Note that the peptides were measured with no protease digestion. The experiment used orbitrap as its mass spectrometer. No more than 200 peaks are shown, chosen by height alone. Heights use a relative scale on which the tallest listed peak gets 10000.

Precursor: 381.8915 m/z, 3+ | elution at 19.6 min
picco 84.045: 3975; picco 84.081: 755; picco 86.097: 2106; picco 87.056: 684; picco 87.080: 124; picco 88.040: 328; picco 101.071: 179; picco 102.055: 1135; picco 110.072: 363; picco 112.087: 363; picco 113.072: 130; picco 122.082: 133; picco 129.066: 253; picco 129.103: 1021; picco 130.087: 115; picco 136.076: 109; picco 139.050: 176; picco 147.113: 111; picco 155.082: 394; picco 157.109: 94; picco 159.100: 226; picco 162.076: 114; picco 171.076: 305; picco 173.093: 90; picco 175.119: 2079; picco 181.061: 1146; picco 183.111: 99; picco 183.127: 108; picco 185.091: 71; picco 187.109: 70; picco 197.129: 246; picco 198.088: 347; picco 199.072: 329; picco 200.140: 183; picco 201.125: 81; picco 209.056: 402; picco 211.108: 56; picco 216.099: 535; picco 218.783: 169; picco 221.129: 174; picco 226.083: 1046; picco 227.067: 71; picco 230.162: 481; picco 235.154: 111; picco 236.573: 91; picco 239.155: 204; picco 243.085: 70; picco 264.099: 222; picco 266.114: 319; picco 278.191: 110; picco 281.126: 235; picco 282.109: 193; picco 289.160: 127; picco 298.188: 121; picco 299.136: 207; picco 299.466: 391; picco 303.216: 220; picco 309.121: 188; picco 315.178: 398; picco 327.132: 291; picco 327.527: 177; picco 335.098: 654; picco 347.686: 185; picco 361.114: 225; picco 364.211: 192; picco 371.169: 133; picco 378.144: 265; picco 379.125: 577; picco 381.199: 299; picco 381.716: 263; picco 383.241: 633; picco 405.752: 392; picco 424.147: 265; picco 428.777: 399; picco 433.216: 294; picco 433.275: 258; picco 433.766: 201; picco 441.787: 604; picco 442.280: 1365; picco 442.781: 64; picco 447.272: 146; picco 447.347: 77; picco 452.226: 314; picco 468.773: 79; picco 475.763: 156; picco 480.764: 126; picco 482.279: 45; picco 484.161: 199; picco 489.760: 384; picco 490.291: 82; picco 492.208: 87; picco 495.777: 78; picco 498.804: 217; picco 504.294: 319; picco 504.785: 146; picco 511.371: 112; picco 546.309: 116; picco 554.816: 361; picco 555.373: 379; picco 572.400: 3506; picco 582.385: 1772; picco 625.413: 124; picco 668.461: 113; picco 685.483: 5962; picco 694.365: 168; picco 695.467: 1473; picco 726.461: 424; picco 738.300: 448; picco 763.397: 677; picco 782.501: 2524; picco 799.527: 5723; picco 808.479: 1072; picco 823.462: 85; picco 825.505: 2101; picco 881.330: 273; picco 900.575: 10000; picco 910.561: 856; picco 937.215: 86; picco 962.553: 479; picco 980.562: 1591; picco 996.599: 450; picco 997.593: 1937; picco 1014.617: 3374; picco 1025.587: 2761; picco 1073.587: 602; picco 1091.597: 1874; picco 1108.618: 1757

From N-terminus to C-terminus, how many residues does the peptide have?
9 residues in total.

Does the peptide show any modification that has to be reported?
None to report.

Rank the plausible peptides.
#1 ENTNIIRKR	99%

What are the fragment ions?
84.045 (immonium E-18), 84.081 (immonium K-17), 86.097 (immonium L/I), 87.056 (immonium N), 102.055 (a1), 112.087 (immonium R-17), 157.109 (y1-18), 175.119 (y1), 216.099 (a2), 226.083 (b2-18), 227.067 (b2-17), 230.162 (y3^2+), 278.191 (y4-17^2+), 303.216 (y2), 327.132 (b3-18), 441.787 (y7-18^2+), 442.280 (y7-17^2+), 442.781 (y7-17^2+ 13C), 498.804 (y8-18^2+), 511.371 (internal IIRK), 555.373 (y4-17), 572.400 (y4), 668.461 (y5-17), 685.483 (y5), 782.501 (y6-17), 799.527 (y6), 900.575 (y7), 996.599 (y8-18), 997.593 (y8-17), 1014.617 (y8)

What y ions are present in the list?
y1, y2, y3, y4, y5, y6, y7 and y8.